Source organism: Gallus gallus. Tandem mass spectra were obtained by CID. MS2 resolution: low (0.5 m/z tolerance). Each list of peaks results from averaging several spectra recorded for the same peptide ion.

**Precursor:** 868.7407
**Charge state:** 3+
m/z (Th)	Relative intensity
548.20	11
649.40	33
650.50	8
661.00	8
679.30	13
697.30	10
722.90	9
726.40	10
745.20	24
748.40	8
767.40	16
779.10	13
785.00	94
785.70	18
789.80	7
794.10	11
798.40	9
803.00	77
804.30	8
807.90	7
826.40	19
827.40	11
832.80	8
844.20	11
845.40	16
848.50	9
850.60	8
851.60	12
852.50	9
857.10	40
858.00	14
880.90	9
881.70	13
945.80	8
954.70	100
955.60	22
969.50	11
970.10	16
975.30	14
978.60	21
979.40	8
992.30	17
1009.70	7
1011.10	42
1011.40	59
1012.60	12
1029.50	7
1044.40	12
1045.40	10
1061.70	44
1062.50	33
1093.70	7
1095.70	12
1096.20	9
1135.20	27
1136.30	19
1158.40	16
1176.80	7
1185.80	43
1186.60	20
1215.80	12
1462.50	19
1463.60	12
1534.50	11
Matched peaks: {"y_4": 548.20, "y_5 +T": 649.40, "y_6 +V": 748.40, "y_8 +FN": 1009.70, "y_13^2": 804.30, "y_14^2 +G": 832.80, "y_15^2 +P": 880.90, "y_16^2 +F": 954.70, "y_17^2 +L": 1011.40, "y_18^2 +T": 1061.70, "y_19^2 +F": 1135.20, "y_20^2 +T": 1185.80, "b_6": 697.30, "b_14^2": 798.40, "b_17^2 +FNV": 978.60, "b_19^2 +TE": 1093.70, "b_21^2 +IM": 1215.80, "y_7-17": 845.40, "y_20-18^2": 1176.80, "b_6-18": 679.30, "b_7-18": 826.40, "b_17-18^2": 969.50, "y_5+i": 650.50, "b_7-18+i": 827.40}
Interpretation: YATFTLFPGSHEDEFNVTEIMR (prob. 0.99)